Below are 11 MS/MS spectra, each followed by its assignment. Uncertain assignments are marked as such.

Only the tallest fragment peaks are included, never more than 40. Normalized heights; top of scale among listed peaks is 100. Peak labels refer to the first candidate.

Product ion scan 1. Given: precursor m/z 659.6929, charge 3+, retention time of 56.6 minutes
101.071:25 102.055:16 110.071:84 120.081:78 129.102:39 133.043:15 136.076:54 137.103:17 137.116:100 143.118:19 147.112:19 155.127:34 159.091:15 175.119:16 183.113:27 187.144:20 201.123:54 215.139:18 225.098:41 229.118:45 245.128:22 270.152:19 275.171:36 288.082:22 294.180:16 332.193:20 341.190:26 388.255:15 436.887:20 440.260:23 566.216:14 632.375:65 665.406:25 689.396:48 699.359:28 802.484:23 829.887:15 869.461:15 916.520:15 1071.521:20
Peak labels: y1 +K(+8) 155.127 | y2 +D 270.152 | y3 +A 341.190 | y4 +V 440.260 | y6 +C(cam)V 699.359 | y8 +GL 869.461 | y10 +DS 1071.521 | b7 665.406 | y1-H2O 137.116 | imm(Q) 101.071 | imm(C(cam)) 133.043
Putative IDs:
#1 SK(+8)TGLGLLQDSGLC(cam)VVADK(+8)	90%
Formula: C71[13C]12H145N19[15N]4O29S
Error: -0.7 ppm
Matched intensity: 27%
Cleavages seen: 8 of 18
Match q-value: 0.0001
Protein's organism: Homo sapiens
Stretches of unproven order: S1-L7, L8-Q9, D10-S11, G12-L13, C14-V15

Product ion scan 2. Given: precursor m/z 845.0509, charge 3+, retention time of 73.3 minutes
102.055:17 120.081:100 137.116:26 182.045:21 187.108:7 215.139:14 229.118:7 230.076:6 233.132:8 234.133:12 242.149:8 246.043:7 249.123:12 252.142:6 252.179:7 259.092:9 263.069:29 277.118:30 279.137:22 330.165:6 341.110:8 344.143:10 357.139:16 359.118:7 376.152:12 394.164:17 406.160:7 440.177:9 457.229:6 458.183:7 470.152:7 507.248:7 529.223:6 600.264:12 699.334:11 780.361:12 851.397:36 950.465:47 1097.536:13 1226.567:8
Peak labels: y2 +M(ox)I 279.137 | y3 +D 394.164 | y4 +L 507.248 | b2 +DK(+8) 252.142 | b8 780.361 | b9 +A 851.397 | b10 +V 950.465 | b11 +F 1097.536 | b12 +E 1226.567 | y2-CH4SO 215.139 | y3-CH4SO 330.165 | y3-H2O 376.152 | b2-H2O 234.133 | int. DL 229.118 | int. GGD 230.076 | int. AAV 242.149 | int. FE-CO 249.123 | int. EE 259.092 | int. DM(ox) 263.069 | int. FE 277.118 | int. DDL 344.143 | int. PSGD 357.139 | int. EGGD 359.118 | int. FEE 406.160 | int. DDLL 457.229 | int. PSGDTA 529.223 | imm(E) 102.055 | imm(F) 120.081
Putative IDs:
#1 DK(+8)PSGDTAAVFEEGGDVDDLLDM(ox)I	90%
Formula: C100[13C]6H165N23[15N]2O44S
Error: +0.1 ppm
Matched intensity: 79%
Cleavages seen: 9 of 23
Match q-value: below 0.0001
Protein's organism: Homo sapiens
Stretches of unproven order: D1-K2, P3-A8, E13-L20, M23-I24

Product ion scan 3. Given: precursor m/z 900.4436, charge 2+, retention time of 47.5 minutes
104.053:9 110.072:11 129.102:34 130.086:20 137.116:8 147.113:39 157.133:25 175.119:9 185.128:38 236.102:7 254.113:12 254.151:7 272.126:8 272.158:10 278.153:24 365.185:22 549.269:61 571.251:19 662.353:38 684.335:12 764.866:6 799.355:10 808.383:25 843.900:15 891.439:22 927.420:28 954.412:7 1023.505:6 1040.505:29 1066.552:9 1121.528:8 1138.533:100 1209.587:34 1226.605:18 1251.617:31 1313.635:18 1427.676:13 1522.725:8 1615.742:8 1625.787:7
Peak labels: y1 +K 147.113 | y2 +M 278.153 | y3 +S 365.185 | y5 +PS 549.269 | y6 +L 662.353 | y7 +D(na) 799.355 | y9 +GA 927.420 | y10 +L 1040.505 | y12 +SV 1226.605 | y13 +S 1313.635 | y14 +N 1427.676 | y15²⁺ +T 764.866 | y16²⁺ +S 808.383 | y17²⁺ +A 843.900 | b2 +LA 185.128 | b3 +S 272.158 | b12 1138.533 | b13 +L 1251.617 | b16 +PSS 1522.725 | y1-H2O 129.102 | y1-NH3 130.086 | y12-NH3 1209.587 | b3-H2O 254.151 | a2 157.133 | p-H2O²⁺ 891.439 | imm(M) 104.053
Putative IDs:
#1 LASTNSSVLGADLPSSMK plus a sodium ion in place of a proton (+21.982 Da), site not determined	90%
Protein's organism: Homo sapiens

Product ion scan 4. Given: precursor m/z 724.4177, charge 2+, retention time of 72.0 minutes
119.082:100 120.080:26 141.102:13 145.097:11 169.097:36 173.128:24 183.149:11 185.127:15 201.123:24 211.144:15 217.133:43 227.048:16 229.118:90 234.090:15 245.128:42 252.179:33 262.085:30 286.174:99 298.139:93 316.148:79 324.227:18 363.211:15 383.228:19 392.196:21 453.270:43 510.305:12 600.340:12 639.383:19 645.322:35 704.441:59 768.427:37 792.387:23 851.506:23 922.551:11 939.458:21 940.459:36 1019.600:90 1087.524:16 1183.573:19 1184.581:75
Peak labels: y2 +PK(+8) 252.179 | y6 704.441 | y7 +F 851.506 | y8 +A 922.551 | y9 +P 1019.600 | y9²⁺ 510.305 | b2 +ID 229.118 | b3 +S 316.148 | y3-H2O 363.211 | y8-NH3²⁺ 453.270 | b3-H2O 298.139 | a2 201.123 | int. PA-CO 141.102 | int. PA 169.097 | int. LP-CO 183.149 | int. LP 211.144 | int. FP-CO 217.133 | int. FP 245.128 | int. PLL 324.227 | int. PAFPLL 639.383 | imm(F) 120.080
Putative IDs:
#1 IDSLPAFPLLEPK(+8)	99%
Formula: C63[13C]6H110N12[15N]2O19
Error: -0.4 ppm
Matched intensity: 56%
Cleavages seen: 7 of 12
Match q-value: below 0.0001
Protein's organism: Homo sapiens
Stretches of unproven order: I1-D2, P8-E11, P12-K13

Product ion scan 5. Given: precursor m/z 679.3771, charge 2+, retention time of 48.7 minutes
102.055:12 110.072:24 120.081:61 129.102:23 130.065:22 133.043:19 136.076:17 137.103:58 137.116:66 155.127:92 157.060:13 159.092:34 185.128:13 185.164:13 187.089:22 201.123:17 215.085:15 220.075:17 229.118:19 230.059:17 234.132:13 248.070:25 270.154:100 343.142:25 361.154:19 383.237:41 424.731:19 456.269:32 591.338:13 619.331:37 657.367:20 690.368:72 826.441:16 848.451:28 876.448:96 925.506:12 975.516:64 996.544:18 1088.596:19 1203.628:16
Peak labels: none
Putative IDs: unidentified

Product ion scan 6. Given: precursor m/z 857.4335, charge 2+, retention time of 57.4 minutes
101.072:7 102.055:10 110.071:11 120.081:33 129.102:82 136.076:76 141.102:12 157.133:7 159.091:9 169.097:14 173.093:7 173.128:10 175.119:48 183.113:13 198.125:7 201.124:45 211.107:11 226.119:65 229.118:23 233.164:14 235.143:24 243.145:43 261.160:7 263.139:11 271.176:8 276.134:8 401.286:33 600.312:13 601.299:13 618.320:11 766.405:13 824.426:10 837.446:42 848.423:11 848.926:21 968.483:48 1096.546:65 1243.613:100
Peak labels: y1 +R 175.119 | y3 +LL 401.286 | y6 +YSN(deam) 766.405 | y7 +A 837.446 | y8 +M 968.483 | y9 +Q 1096.546 | y10 +F 1243.613 | b2 +EV 229.118 | b5 +NKF 618.320 | y2-NH3 271.176 | b2-H2O 211.107 | b5-H2O 600.312 | b5-NH3 601.299 | a1 102.055 | a2 201.124 | p-H2O²⁺ 848.423 | p-NH3²⁺ 848.926 | int. NK 243.145 | int. FQ 276.134 | imm(Q) 101.072 | imm(F) 120.081 | imm(Y) 136.076
Putative IDs:
#1 EVNKFQMAYSN(deam)LLR	98%
Formula: C76H120N20O23S
Error: -1.8 ppm
Matched intensity: 69%
Cleavages seen: 8 of 13
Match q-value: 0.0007
Protein's organism: Homo sapiens
Stretches of unproven order: E1-V2, N3-K4, Y9-N11

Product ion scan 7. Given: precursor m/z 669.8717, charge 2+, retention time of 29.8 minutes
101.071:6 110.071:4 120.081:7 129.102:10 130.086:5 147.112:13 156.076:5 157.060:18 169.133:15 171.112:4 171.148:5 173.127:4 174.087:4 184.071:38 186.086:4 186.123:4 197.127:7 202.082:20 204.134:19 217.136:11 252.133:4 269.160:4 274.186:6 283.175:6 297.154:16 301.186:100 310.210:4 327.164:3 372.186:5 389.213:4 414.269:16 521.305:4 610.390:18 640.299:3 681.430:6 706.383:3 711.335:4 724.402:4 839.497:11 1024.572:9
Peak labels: y1 +K 147.112 | y2 +G 204.134 | y3 +P 301.186 | y4 +L 414.269 | y6 +PV 610.390 | y7 +A 681.430 | y9 +GT 839.497 | y11 +GQ 1024.572 | b2 +(cam)-GS 202.082 | b4 +LG 372.186 | y1-H2O 129.102 | y1-NH3 130.086 | y2-H2O 186.123 | y3-H2O 283.175 | b2-H2O 184.071 | b3-H2O 297.154 | b7-H2O 640.299 | b8-H2O 711.335 | a2 174.087 | int. PV-CO 169.133 | int. LG 171.112 | int. GQ 186.086 | int. PV 197.127 | int. PVL 310.210 | int. GTAP 327.164 | imm(Q) 101.071
Putative IDs:
#1 (cam)-GSLGQGTAPVLPGK	70%
#2 something unlisted	30%

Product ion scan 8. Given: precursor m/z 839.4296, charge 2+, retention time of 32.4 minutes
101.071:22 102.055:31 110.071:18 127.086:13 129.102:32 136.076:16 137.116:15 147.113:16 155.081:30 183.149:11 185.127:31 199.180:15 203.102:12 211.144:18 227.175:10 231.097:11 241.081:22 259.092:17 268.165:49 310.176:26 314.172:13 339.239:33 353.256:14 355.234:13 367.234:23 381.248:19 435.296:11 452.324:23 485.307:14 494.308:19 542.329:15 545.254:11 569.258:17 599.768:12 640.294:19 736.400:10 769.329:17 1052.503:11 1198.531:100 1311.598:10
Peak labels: y1 +R(+10) 185.127 | y5 545.254 | y13 1198.531 | y13²⁺ 599.768 | b2 +GP 155.081 | b3 +L 268.165 | b4 +V 367.234 | a2 127.086 | a4 339.239 | int. VLPA 381.248 | imm(Q) 101.071 | imm(E) 102.055
Putative IDs:
#1 GPLVLPAGGGAQDESGSR(+10)	70%
#2 something unlisted	30%

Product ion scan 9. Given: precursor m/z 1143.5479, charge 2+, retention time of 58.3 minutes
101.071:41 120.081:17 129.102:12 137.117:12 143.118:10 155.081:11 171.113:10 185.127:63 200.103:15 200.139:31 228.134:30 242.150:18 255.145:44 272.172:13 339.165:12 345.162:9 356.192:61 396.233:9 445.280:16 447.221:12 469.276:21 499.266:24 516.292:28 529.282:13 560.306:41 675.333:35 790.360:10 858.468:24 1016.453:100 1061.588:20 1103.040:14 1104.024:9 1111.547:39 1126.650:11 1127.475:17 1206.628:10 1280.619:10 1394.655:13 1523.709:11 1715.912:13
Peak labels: y1 +R(+10) 185.127 | y3 +FD 447.221 | y4 +L 560.306 | y5 +D 675.333 | y6 +D 790.360 | y8 +PE 1016.453 | y10 +K(+8)Q 1280.619 | y11 +N 1394.655 | y12 +E 1523.709 | b2 +NL 228.134 | b3 +Q 356.192 | b4 +L 469.276 | y9-NH3 1127.475 | b3-NH3 339.165 | b10-CH4SO 1206.628 | a2 200.139 | p-CH4SO²⁺ 1111.547 | int. LQ 242.150 | imm(Q) 101.071 | imm(F) 120.081
Putative IDs:
#1 NLQLFM(ox)ENK(+8)QPEDDLFDR(+10)	99%
Formula: C86[13C]12H150N20[15N]6O34S
Error: +2.6 ppm
Matched intensity: 65%
Cleavages seen: 12 of 17
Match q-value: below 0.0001
Protein's organism: Homo sapiens
Stretches of unproven order: N1-L2, F5-M6, K9-Q10, P11-E12, F16-D17

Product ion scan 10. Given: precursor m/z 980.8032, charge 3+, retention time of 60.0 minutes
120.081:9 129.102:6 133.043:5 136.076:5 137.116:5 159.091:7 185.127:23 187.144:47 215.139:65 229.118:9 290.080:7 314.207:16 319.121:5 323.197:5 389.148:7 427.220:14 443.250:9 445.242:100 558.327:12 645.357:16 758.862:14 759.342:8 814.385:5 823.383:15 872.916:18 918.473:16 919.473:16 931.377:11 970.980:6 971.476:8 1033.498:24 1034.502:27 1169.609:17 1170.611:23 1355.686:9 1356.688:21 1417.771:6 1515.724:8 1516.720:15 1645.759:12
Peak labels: y12 1417.771 | b8 931.377 | y1-H2O 129.102 | imm(F) 120.081 | imm(Y) 136.076
Putative IDs:
#1 C(pyrocam)TTDENKVPYFNAPVYLENKEQIGK	35%
#2 something unlisted	65%

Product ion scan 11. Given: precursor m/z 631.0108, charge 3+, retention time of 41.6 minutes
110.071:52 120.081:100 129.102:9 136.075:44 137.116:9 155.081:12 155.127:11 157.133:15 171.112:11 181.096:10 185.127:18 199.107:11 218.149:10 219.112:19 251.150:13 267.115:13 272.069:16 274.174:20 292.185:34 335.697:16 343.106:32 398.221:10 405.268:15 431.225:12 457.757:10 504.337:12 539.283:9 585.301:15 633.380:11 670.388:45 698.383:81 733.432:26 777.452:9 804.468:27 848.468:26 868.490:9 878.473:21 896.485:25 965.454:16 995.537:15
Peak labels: y1 +K(+8) 155.127 | y2 +H 292.185 | y3 +L 405.268 | y4 +V 504.337 | y5 +E 633.380 | y7 +SQ 848.468 | y8 +F 995.537 | b3 +YTR(+10) 431.225 | b5 +PG 585.301 | b6 +L 698.383 | b7²⁺ +P 398.221 | b8 +T 896.485 | y1-H2O 137.116 | y2-H2O 274.174 | b8-H2O 878.473 | a6 670.388 | a8 868.490 | int. PG 155.081 | int. GL 171.112 | int. PT-H2O 181.096 | int. PT 199.107 | int. LH 251.150 | imm(H) 110.071 | imm(F) 120.081 | imm(Y) 136.075
Putative IDs:
#1 YTR(+10)PGLPTFSQEVLHK(+8)	99%
Formula: C74[13C]12H133N17[15N]6O24
Error: -0.7 ppm
Matched intensity: 72%
Cleavages seen: 11 of 15
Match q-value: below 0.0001
Protein's organism: Homo sapiens
Stretches of unproven order: Y1-R3, P4-G5, S10-Q11

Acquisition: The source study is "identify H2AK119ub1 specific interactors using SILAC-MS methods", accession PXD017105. The sample originates from Homo sapiens. The study seeks nuclear proteins that bind specifically to nucleosomes carrying H2A lysine 119 monoubiquitination. Immobilised unmodified H2A or H2AK119ub1 mononucleosomes were incubated with SILAC light or heavy 293T nuclear extracts, and the pull-downs were combined and analysed in forward and label-swapped reverse experiments, each in duplicate. Sample details: strain: HEK293T; material: nuclear extract pull-down; extract: mononucleosome pull-down, in-gel digest; bait: H2AK119ub1 mononucleosome and unmodified H2A mononucleosome mixed. The protein sample was treated with trypsin for digestion. Fragment spectra were generated by HCD and measured on Q Exactive.